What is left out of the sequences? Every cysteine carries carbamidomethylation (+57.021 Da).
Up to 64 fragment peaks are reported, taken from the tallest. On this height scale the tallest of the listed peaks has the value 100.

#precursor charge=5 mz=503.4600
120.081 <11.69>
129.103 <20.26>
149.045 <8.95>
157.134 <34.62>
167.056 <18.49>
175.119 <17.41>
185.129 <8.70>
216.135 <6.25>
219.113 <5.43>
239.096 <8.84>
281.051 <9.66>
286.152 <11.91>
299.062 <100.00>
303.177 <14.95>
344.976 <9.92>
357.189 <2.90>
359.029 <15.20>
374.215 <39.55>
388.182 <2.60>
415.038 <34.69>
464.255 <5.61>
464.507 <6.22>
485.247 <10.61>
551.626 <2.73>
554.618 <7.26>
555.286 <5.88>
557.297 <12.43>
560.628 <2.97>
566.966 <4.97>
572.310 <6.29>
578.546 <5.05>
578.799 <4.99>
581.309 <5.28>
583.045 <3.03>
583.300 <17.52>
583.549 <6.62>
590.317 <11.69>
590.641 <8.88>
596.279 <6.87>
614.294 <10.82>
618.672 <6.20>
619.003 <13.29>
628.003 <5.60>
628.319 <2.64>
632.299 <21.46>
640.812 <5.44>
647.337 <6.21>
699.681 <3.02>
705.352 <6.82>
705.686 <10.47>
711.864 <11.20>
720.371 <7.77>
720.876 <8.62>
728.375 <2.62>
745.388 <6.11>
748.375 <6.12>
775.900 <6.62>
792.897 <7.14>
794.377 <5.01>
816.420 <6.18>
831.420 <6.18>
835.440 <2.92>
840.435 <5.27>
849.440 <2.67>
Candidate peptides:
- AISKGDQHRATQEKFALEEAQR: 90%
PTMs: none
Molecular formula: C106H173N35O36
Monoisotopic mass: 2512.2782 Da
Error: -5.8 ppm
Bond coverage: 13 of 21
Source protein: Oxysterol-binding protein-related protein 5 (OSBPL5, Q9H0X9)
Protein positions: 657-678
Taxon: Homo sapiens
Neutral mass: 2512.264 Da
Fragment annotation: immonium F = 120.081; a2 = 157.134; y1 = 175.119; b2 = 185.129; SK internal = 216.135; FA internal = 219.113; y2-NH3 = 286.152; y2 = 303.177; y3-NH3 = 357.189; y3 = 374.215; SKGD internal = 388.182; y4-H2O = 485.247; b6-NH3 = 555.286; b6 = 572.310; b11 2+ = 583.300; b16 3+ = 590.317; y5-H2O = 614.294; b17 3+ = 628.003; y5 = 632.299; b12 2+ = 647.337; y18 3+ = 705.352; y18 3+ M+1 = 705.686; b13 2+ = 711.864; y6 = 745.388; b14 2+ = 775.900; y7 = 816.420; b15-H2O 2+ = 840.435; b15 2+ = 849.440

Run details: The biological material was derived from Homo sapiens. The sample was digested using trypsin. Which fragmentation method? HCD.